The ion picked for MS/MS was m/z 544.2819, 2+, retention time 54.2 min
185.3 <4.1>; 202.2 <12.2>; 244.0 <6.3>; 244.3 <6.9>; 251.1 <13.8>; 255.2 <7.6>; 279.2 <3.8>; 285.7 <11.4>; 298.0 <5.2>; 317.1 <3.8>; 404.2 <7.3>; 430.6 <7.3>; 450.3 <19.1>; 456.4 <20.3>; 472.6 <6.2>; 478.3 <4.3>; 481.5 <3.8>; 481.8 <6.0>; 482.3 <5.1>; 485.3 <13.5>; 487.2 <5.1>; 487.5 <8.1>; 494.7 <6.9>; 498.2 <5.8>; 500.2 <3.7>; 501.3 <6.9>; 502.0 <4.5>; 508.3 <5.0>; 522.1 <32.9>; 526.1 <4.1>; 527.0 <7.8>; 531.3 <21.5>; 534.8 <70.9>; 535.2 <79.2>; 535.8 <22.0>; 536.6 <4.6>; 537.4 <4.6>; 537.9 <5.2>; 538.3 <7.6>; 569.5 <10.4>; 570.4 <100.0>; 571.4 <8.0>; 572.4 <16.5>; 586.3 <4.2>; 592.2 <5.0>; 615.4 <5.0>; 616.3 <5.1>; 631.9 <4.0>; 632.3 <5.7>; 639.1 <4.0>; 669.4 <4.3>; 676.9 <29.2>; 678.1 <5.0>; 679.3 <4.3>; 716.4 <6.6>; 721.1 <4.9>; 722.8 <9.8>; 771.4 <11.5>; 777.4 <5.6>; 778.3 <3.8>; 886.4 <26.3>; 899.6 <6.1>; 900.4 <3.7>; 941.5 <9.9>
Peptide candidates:
1) NSDSDLPLVK - almost certain
PTMs: none
Elemental formula: C46H78N12O18
Mass error: -5.9 ppm
Explained intensity: 27%
Backbone bonds with an ion: 7 of 9
Protein: Bestrophin homolog (AB1Y20_016817, A0AB34IC65)
Position in protein: 299-308
Taxon: Prymnesium parvum
Stretches of unproven order: P7-V9
Labelled peaks: precursor-H2O^2+ 535.2, y8 886.4, y4 456.4, b2 202.2, y7 771.4, y5^2+ 285.7, y5 569.5, b9 941.5, y9^2+ 487.5, b4 404.2, b6 632.3, b3 317.1

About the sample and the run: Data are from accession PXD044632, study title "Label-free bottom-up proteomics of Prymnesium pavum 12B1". Species of origin: Prymnesium parvum. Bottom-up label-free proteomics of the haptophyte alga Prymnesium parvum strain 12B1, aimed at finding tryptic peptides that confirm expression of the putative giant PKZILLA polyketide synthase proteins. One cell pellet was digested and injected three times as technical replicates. The sample: strain: 12B1; material: lyophilized cell pellet; extract: tryptic peptides (urea/SDS lysate). Protease used: trypsin. Spectra from Orbitrap Fusion, fragmentation method CID. Expect fragment mass errors of up to 0.5 m/z.